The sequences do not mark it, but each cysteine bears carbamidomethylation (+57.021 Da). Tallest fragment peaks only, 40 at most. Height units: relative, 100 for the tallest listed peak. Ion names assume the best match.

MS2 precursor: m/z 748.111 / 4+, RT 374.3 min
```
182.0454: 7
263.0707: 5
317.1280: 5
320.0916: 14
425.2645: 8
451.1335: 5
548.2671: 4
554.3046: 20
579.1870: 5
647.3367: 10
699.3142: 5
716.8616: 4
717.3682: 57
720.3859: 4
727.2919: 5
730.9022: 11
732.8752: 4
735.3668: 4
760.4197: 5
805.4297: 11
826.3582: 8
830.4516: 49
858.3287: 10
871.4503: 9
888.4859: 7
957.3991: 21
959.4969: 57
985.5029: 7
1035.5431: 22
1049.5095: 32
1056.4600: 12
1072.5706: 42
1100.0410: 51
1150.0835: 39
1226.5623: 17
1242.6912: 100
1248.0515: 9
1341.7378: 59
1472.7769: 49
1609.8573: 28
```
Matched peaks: 263.0707 -> b2+, 317.1280 -> internal GMQ, 320.0916 -> b3+, 425.2645 -> y3+, 451.1335 -> b4+, 554.3046 -> y4+, 579.1870 -> b5+, 717.3682 -> y5+, 805.4297 -> y13++, 830.4516 -> y6+, 959.4969 -> y7+, 1049.5095 -> y17++, 1072.5706 -> y8+, 1100.0410 -> y18++, 1242.6912 -> y10+, 1341.7378 -> y11+, 1472.7769 -> y12+, 1609.8573 -> y13+
Suggested sequence: DM(+15.99)GMQIVTEETEHMVGLLELYEHLR
Confidence: confident, 98%
Runners-up: -
Modified residues: oxidation on M2; Elemental formula: C128H205N33O43S3; Matched intensity: 73%; Source protein: Cytochrome c oxidase, putative (BN1205_039200, B6KPB2); Location: 147-171

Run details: Species listed for the study: Homo sapiens and Toxoplasma gondii RH. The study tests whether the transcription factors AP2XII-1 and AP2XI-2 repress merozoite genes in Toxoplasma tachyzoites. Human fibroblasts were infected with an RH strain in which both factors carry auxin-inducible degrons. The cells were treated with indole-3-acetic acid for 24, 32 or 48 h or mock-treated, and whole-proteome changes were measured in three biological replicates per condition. Protein cleavage by trypsin. Instrument of acquisition: Q Exactive HF.